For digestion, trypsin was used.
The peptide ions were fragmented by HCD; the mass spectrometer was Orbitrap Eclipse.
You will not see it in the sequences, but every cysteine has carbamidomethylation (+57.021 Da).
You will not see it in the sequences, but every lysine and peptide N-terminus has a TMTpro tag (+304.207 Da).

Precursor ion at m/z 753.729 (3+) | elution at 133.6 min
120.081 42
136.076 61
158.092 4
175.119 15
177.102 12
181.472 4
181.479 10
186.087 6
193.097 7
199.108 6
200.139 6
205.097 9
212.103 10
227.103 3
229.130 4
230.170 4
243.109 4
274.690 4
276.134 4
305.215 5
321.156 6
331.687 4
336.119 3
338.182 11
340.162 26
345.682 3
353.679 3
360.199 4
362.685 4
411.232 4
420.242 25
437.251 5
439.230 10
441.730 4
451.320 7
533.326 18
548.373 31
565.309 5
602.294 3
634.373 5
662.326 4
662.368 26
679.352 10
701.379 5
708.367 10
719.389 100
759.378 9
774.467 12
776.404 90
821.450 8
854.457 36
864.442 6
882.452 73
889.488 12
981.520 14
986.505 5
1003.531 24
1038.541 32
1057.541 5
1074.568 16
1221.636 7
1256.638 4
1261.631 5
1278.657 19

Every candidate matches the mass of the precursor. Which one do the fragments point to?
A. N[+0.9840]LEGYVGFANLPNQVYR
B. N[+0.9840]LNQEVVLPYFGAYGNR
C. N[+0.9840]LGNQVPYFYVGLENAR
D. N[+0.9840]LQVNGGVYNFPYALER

Choice A, N[+0.9840]LEGYVGFANLPNQVYR.

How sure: secure, 99%
Fragment matches:
719.389,b4
776.404,y6
882.452,b5
136.076,imm(Y)
120.081,imm(F)
854.457,a5
1038.541,b7
662.368,b3
340.162,PNQ internal
420.242,b1
1003.531,y8
1278.657,y11
533.326,b2
1074.568,y9
175.119,y1
981.520,b6
889.488,y7
177.102,GF-28 internal
338.182,y2
439.230,NLPN internal
212.103,PN internal
679.352,y5
759.378,y6-17
205.097,GF internal
1221.636,y10
321.156,y2-17
186.087,AN internal
864.442,b5-18
565.309,y4
305.215,intact tag
1261.631,y11-17
634.373,a3
986.505,y8-17
1057.541,y9-17
701.379,b4-18
437.251,y3
1256.638,b9
158.092,y1-17
243.109,NQ internal
662.326,y5-17
276.134,GFA internal
602.294,PNQVY internal